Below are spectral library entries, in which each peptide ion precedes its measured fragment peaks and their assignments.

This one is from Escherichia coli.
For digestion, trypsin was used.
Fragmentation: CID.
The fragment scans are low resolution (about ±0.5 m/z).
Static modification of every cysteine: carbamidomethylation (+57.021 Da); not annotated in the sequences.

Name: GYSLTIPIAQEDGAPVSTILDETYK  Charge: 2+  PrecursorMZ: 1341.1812
	486.2 : 456
	540.3 : 391 [y(4)]
	589.4 : 390
	599.3 : 1129
	617.3 : 1883 [b(6)-H2O]
	618.3 : 523
	635.3 : 640 [b(6)]
	654.3 : 446
	768.4 : 709 [y(6)]
	782.4 : 391
	881.5 : 683 [y(7)]
	978.5 : 664
	982.6 : 575 [y(8)]
	1014.8 : 719
	1024.0 : 3991 [y(19)++]
	1024.6 : 1774
	1069.6 : 1810 [y(9)]
	1070.5 : 649 [y(9) isotope]
	1080.7 : 1393 [y(20)++]
	1117.3 : 599
	1126.9 : 840
	1128.6 : 411
	1129.5 : 528
	1159.7 : 470
	1166.4 : 567
	1168.5 : 373 [y(10)]
	1171.0 : 633
	1188.7 : 495
	1222.6 : 502
	1231.2 : 583 [y(23)++]
	1232.4 : 413
	1259.2 : 496
	1261.2 : 443
	1265.7 : 9999 [y(11)]
	1266.7 : 2156 [y(11) isotope]
	1267.8 : 381
	1276.0 : 529
	1285.3 : 544
	1288.7 : 565 [b(12)]
	1296.1 : 459
	1301.0 : 388
	1303.9 : 482
	1305.1 : 846
	1308.9 : 460
	1318.4 : 420
	1322.9 : 1055
	1323.9 : 418
	1393.7 : 2058 [y(13)]
	1394.7 : 1042 [y(13) isotope]
	1398.7 : 2030 [b(14)-H2O]
	1399.8 : 910 [b(14)-H2O isotope]
	1416.7 : 795 [b(14)]
	1431.0 : 484
	1435.4 : 373
	1508.0 : 540
	1508.8 : 1532 [y(14)]
	1509.8 : 773 [y(14) isotope]
	1544.3 : 468
	1637.8 : 1782 [y(15)]
	1638.9 : 890 [y(15) isotope]
	1748.8 : 675 [y(16)-NH3]
	1766.0 : 1029 [y(16)]
	1836.9 : 2810 [y(17)]
	1837.9 : 591 [y(17) isotope]
Estimated confidence: 99%

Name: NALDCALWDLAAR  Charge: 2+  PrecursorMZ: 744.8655
	299.1 : 1124 [b(3)]
	317.1 : 1003 [y(3)]
	430.1 : 1604 [y(4)]
	541.2 : 1036
	545.2 : 2189 [y(5)]
	546.2 : 1101
	638.3 : 852
	639.2 : 851
	644.4 : 785
	645.3 : 810 [b(6)]
	646.3 : 1048
	652.7 : 2912
	654.3 : 5014
	655.3 : 2422
	662.5 : 2661
	679.8 : 1665
	681.3 : 4340
	688.7 : 778
	702.6 : 2095
	705.4 : 1149
	709.4 : 1101
	710.3 : 999
	714.3 : 837
	718.9 : 1029
	721.1 : 1979
	724.3 : 1294
	727.1 : 1841
	728.2 : 3083
	730.4 : 815
	731.4 : 3659 [y(6)]
	732.3 : 3720
	733.3 : 3069
	735.5 : 1874
	736.4 : 9999
	737.4 : 1755
	753.3 : 2323
	754.3 : 1927
	758.2 : 1101 [b(7)]
	759.4 : 804
	784.4 : 1186
	835.4 : 4565
	836.4 : 4536
	837.8 : 802
	844.5 : 1188 [y(7)]
	845.5 : 947
	915.5 : 900 [y(8)]
	916.5 : 1650
	928.7 : 1079
	944.4 : 1506 [b(8)]
	945.5 : 1636
	948.4 : 904
	1017.7 : 779
	1022.5 : 859
	1025.5 : 1194
	1037.6 : 769
	1060.6 : 1205
	1075.5 : 1205 [y(9)]
	1076.5 : 846 [y(9) isotope]
	1172.5 : 950 [b(10)]
	1173.6 : 1015
	1190.6 : 1910 [y(10)]
	1191.6 : 2352
	1243.6 : 1385 [b(11)]
	1244.6 : 1828
Estimated confidence: 99%